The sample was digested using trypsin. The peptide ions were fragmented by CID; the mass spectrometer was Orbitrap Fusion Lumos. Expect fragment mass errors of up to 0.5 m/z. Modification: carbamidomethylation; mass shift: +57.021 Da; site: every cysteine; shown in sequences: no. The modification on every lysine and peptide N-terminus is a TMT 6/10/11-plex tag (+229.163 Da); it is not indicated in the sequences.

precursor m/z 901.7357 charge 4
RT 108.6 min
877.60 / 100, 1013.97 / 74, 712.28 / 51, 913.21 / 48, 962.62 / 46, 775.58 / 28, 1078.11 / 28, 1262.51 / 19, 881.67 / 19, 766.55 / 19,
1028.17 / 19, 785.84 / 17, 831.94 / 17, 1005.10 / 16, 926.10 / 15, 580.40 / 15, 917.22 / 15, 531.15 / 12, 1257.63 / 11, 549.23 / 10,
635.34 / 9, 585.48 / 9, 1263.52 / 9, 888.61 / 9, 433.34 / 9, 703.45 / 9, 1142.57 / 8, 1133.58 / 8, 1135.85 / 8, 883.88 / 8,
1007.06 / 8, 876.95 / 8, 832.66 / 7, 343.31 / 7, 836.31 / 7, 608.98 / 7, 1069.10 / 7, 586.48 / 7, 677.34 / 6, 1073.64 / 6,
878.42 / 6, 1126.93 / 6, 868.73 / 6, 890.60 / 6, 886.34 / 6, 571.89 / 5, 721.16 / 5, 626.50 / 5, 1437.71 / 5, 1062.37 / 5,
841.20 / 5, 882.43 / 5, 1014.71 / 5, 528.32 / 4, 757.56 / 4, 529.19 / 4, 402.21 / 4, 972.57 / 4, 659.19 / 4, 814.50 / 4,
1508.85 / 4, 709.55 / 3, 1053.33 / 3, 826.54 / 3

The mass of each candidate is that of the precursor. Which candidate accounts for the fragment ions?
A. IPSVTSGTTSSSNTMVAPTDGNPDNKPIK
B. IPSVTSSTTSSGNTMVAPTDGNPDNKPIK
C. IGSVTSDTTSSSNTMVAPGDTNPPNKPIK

A, sequence IPSVTSGTTSSSNTMVAPTDGNPDNKPIK. Count of matched b and y ions: 19 for A, 16 for B and 10 for C.

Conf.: almost certain, 99%
Fragment ions:
y7++	635.34
y9++	721.16
y12++	877.60
y13++	913.21
y14++	962.62
y15++	1028.17
y17++	1135.85
y17+++	757.56
b1+	343.31
b4+	626.50
b6+	814.50
b8+	972.57
b9+	1073.64
b14++	775.58
b15++	841.20
b16++	890.60
b17++	926.10
b5-H2O+	709.55
b10-H2O+	1142.57
b14-H2O++	766.55
b15-H2O++	831.94
b16-H2O++	881.67
b17-H2O++	917.22
y20-NH3++ or y20-H2O++	1257.63